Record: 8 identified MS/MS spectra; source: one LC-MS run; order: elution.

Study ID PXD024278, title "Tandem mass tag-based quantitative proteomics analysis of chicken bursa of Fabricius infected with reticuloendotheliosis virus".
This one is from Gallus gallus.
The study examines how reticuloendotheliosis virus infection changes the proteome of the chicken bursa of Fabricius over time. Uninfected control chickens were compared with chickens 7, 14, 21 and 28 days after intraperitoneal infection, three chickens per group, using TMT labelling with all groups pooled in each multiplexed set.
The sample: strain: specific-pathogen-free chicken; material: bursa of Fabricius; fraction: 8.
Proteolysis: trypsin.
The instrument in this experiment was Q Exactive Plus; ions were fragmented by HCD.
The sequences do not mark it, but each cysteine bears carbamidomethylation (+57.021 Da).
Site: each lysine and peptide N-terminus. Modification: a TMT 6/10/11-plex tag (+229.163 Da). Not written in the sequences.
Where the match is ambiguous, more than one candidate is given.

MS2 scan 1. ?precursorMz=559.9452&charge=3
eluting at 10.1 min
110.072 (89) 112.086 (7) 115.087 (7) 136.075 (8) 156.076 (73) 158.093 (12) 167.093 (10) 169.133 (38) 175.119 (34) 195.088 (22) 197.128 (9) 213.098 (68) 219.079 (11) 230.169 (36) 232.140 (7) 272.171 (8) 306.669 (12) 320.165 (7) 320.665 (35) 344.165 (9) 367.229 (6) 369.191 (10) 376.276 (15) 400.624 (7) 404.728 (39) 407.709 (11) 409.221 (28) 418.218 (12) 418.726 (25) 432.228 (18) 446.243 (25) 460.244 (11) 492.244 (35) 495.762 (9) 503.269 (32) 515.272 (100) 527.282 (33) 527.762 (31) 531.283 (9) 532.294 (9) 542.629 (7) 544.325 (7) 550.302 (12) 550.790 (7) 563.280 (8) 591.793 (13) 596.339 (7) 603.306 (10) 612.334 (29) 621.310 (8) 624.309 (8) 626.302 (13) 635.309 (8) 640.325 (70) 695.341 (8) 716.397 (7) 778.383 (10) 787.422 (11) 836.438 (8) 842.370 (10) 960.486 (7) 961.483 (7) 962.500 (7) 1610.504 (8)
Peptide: TDGHPVM[Oxidation]AAGSPVGH
Posterior probability: 99%
Other candidates: none
Peaks accounted for: 110.072 H immonium; 156.076 y1; 169.133 PV-CO internal; 195.088 y2-H2O; 197.128 PV internal; 213.098 y2; 219.079 M[Oxidation]A internal; 230.169 whole tag; 320.665 b4(2+); 344.165 PVM[Oxidation] internal; 369.191 b5(2+); 409.221 y4; 418.726 b6(2+); 446.243 b2; 492.244 b7(2+); 503.269 b3; 527.762 b8(2+); 563.280 b9(2+); 591.793 b10(2+); 612.334 a4; 624.309 y7; 626.302 b11-H2O(2+); 635.309 b11(2+); 640.325 b4; 695.341 y8; 778.383 y9-CH4SO; 836.438 b6

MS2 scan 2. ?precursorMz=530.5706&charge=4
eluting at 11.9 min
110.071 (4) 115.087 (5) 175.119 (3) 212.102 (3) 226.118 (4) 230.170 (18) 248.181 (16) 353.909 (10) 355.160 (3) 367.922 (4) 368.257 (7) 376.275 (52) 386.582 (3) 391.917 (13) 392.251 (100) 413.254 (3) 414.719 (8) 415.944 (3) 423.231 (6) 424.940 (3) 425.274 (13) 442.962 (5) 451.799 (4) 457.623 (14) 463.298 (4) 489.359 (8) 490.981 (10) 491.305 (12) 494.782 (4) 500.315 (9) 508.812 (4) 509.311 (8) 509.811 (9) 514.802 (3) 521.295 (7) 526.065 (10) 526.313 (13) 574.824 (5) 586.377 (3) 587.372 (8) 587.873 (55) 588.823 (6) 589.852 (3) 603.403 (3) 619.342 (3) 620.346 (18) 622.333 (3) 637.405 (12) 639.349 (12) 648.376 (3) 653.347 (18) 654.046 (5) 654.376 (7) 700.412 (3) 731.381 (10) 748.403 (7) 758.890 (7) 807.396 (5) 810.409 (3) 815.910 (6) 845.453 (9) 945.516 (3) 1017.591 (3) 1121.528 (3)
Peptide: KKDDVPQEDK isolated at M+1
Posterior probability: 99%
Other candidates: none
Peaks accounted for: 226.118 PQ internal; 230.170 whole tag; 353.909 b3(3+); 355.160 PQE internal; 376.275 y1; 392.251 b4(3+); 414.719 y5-NH3(2+); 423.231 y5(2+); 425.274 b5(3+); 457.623 b6(3+); 491.305 y2; 500.315 b7(3+); 526.065 prec-NH3(4+); 526.313 prec-NH3(4+) iso1; 587.873 b4(2+); 620.346 y3; 637.405 b5(2+); 731.381 y4-NH3; 748.403 y4; 845.453 y5

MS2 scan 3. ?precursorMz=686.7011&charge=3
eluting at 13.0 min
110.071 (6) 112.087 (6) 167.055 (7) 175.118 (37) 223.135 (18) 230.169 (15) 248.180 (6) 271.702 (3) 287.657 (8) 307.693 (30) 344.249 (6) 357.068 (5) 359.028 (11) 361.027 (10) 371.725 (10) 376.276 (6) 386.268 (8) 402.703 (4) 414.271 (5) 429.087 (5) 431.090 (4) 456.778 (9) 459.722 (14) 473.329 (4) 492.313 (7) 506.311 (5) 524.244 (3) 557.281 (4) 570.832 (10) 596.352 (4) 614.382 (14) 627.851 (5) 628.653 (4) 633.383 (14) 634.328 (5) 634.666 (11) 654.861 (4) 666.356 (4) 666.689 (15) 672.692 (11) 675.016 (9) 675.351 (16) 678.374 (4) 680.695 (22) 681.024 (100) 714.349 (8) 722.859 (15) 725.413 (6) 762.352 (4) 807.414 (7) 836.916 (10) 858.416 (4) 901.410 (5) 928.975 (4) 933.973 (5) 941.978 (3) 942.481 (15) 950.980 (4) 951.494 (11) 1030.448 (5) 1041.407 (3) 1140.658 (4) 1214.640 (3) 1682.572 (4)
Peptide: RLN[Deamidated]QIGVENTEENRR
Posterior probability: 99%
Other candidates: none
Peaks accounted for: 112.087 R-NH3 immonium; 175.118 y1; 223.135 y3(2+); 230.169 whole tag; 287.657 y4(2+); 307.693 b3(2+); 371.725 b4(2+); 386.268 b1; 402.703 y6(2+); 456.778 b6(2+); 459.722 y7(2+); 506.311 b7(2+); 524.244 y8(2+); 557.281 y4-NH3; 570.832 b8(2+); 614.382 b3; 627.851 b9(2+); 678.374 b10(2+); 680.695 prec-H2O(3+); 681.024 prec-NH3(3+); 714.349 y12-NH3(2+); 722.859 y12(2+); 725.413 b4-NH3; 807.414 b12(2+); 836.916 y14(2+); 901.410 y7-NH3; 933.973 b14-NH3(2+); 942.481 b14(2+); 1030.448 y8-NH3; 1140.658 b8

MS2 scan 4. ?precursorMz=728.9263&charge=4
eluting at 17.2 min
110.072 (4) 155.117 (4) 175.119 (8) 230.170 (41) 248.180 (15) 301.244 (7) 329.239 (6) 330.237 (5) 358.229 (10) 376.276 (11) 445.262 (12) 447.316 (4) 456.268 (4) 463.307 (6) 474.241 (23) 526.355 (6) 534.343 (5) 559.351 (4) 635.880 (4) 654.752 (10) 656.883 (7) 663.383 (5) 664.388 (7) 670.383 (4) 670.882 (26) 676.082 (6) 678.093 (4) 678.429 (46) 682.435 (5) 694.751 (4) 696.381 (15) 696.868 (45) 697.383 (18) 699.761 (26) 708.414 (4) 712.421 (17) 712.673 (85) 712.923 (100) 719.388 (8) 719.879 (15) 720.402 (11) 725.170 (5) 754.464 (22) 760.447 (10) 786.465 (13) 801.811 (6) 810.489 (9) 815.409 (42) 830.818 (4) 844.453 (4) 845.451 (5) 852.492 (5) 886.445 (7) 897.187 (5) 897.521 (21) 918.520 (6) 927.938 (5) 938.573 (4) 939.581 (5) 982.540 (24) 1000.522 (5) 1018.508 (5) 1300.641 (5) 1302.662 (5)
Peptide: QSPSADAPKPPIM[Oxidation]KPSEAK isolated at M+1
Posterior probability: 90%
Other candidates: QSPSADAPKP[Oxidation]PIMKPSEAK isolated at M+1, 5%; QSPSADAPKPP[Oxidation]IMKPSEAK isolated at M+1, 5%
Peaks accounted for under the best match: 230.170 whole tag; 330.237 a1; 358.229 b1; 376.276 y1; 445.262 b2; 447.316 y2; 526.355 APK internal; 559.351 y6(2+); 663.383 y4; 664.388 y4 iso1; 670.882 b9(2+); 676.082 y12(3+); 699.761 y13(3+); 712.673 prec-CH4SO(4+); 712.923 prec-CH4SO(4+) iso1; 754.464 y10-CH4SO(2+); 760.447 y5; 786.465 y10(2+); 815.409 b6; 886.445 b7

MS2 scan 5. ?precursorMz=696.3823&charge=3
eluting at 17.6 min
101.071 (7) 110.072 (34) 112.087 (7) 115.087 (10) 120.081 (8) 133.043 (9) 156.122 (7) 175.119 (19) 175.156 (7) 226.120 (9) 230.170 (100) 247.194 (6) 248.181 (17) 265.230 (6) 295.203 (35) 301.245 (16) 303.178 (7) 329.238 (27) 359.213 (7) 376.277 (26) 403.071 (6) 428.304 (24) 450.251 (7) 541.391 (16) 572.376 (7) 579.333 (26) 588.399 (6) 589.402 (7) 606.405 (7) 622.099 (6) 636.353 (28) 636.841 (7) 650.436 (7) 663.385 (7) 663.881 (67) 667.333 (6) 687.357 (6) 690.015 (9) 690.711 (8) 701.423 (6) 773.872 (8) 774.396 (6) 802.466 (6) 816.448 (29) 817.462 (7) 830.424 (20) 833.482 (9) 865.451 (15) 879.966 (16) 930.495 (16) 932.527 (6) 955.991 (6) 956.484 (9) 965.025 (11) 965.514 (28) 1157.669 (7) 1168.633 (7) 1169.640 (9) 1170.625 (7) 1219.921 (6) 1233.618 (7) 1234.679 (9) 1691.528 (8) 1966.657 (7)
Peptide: VVICDNPQVEN[Deamidated]GRK
Posterior probability: 98%
Other candidates: none
Peaks accounted for: 101.071 Q immonium; 112.087 R-NH3 immonium; 133.043 C(cam) immonium; 230.170 whole tag; 295.203 y3(2+); 301.245 a1; 329.238 b1; 376.277 y1; 428.304 b2; 541.391 b3; 572.376 y3-NH3; 579.333 y8(2+); 589.402 y3; 636.353 y9(2+); 690.711 prec-NH3(3+); 701.423 b4; 773.872 y11(2+); 816.448 b5; 830.424 y12(2+); 833.482 y5; 879.966 y13(2+); 930.495 b6; 932.527 y6; 1157.669 y8

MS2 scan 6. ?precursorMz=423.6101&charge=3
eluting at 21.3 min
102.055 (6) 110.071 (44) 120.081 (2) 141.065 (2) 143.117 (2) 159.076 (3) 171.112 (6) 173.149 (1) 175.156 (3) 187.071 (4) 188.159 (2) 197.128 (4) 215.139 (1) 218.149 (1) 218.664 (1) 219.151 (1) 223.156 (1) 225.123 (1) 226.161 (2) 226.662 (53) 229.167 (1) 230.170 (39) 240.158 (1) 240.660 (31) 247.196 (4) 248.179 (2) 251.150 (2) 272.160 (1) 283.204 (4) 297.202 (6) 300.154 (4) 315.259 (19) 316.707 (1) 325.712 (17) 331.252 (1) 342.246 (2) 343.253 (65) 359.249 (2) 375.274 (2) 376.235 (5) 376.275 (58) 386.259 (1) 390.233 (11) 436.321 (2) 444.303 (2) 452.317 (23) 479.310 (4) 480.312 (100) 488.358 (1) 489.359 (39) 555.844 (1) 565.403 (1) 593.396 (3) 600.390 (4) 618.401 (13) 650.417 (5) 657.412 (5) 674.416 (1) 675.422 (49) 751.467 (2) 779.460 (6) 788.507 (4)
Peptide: LHLGELK isolated at M+1
Posterior probability: 99%
Other candidates: none
Peaks accounted for: 102.055 E immonium; 110.071 H immonium; 143.117 LG-CO internal; 159.076 GE-CO internal; 171.112 LG internal; 187.071 GE internal; 223.156 HL-CO internal; 230.170 whole tag; 240.660 b2(2+); 251.150 HL internal; 297.202 b3(2+); 300.154 LGE internal; 315.259 a1; 316.707 b4-H2O(2+); 325.712 b4(2+); 343.253 b1; 359.249 y1-NH3; 376.275 y1; 390.233 b5(2+); 452.317 a2; 480.312 b2; 489.359 y2; 565.403 a3; 593.396 b3; 600.390 y3-H2O; 618.401 y3; 650.417 b4; 657.412 y4-H2O; 675.422 y4; 751.467 a5; 779.460 b5; 788.507 y5

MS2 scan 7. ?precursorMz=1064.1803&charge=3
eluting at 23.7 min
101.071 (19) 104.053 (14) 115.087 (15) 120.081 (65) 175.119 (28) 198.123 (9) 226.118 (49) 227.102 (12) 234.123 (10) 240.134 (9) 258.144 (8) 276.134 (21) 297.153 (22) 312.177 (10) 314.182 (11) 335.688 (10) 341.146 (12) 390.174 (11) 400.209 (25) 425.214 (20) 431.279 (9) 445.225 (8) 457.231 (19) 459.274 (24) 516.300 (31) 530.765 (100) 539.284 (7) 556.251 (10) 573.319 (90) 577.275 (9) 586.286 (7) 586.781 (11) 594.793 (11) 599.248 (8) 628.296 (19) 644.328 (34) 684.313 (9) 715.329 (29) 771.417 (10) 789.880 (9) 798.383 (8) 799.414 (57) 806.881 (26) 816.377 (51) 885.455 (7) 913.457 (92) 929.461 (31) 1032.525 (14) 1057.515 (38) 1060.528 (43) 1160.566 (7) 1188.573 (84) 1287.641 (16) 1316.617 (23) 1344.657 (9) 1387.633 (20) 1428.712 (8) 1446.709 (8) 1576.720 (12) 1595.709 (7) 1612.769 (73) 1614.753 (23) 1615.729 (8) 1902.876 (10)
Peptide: TGAGGPENFQVGTMPQAQMQITSGQMHR isolated at M+2
Posterior probability: 99%
Other candidates: none
Peaks accounted for: 101.071 Q immonium; 104.053 M immonium; 120.081 F immonium; 175.119 y1; 198.123 PQ-CO internal; 226.118 PQ internal; 227.102 PE internal; 240.134 VGT-H2O internal; 258.144 VGT internal; 276.134 FQ internal; 297.153 PQA internal; 312.177 y2; 341.146 PEN internal; 390.174 NFQ internal; 425.214 PQAQ internal; 431.279 a3; 459.274 b3; 516.300 b4; 556.251 PQAQM internal; 573.319 b5; 594.793 y10(2+); 628.296 y5; 684.313 PQAQMQ internal; 715.329 y6; 771.417 a7; 799.414 b7; 806.881 y14(2+); 816.377 y7; 885.455 a8; 913.457 b8; 929.461 y8; 1032.525 a9; 1057.515 y9; 1060.528 b9; 1188.573 b10; 1287.641 b11; 1316.617 y11; 1344.657 b12; 1387.633 y12; 1428.712 b13-NH3; 1612.769 y14

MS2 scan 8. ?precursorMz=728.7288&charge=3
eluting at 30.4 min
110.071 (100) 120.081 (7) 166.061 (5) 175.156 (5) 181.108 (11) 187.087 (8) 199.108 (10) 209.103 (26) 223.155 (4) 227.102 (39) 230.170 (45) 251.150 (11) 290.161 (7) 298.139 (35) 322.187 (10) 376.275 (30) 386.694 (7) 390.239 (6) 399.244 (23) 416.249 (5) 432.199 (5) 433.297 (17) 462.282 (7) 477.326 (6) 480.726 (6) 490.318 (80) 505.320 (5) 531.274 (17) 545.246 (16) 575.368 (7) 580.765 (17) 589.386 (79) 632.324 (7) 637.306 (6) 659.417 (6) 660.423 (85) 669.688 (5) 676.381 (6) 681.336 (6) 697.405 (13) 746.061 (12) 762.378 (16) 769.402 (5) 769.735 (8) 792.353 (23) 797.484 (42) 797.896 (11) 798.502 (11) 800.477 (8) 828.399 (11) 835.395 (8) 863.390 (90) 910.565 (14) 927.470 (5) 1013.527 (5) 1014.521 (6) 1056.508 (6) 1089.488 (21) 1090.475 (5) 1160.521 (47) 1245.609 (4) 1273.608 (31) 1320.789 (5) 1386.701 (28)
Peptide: WDTCAPEAILHAVGGK isolated at M+1
Posterior probability: 99%
Other candidates: none
Peaks accounted for: 110.071 H immonium; 181.108 HA-CO internal; 199.108 PE-CO internal; 209.103 HA internal; 223.155 LH-CO internal; 227.102 PE internal; 230.170 whole tag; 251.150 LH internal; 298.139 APE internal; 322.187 LHA internal; 376.275 y1; 399.244 y6(2+); 416.249 b1; 433.297 y2; 490.318 y3; 531.274 b2; 589.386 y4; 632.324 b3; 660.423 y5; 762.378 b11(2+); 792.353 b4; 797.484 y6; 797.896 b12(2+); 835.395 a5; 863.390 b5; 910.565 y7; 1089.488 b7; 1160.521 b8; 1245.609 a9; 1273.608 b9; 1320.789 y11; 1386.701 b10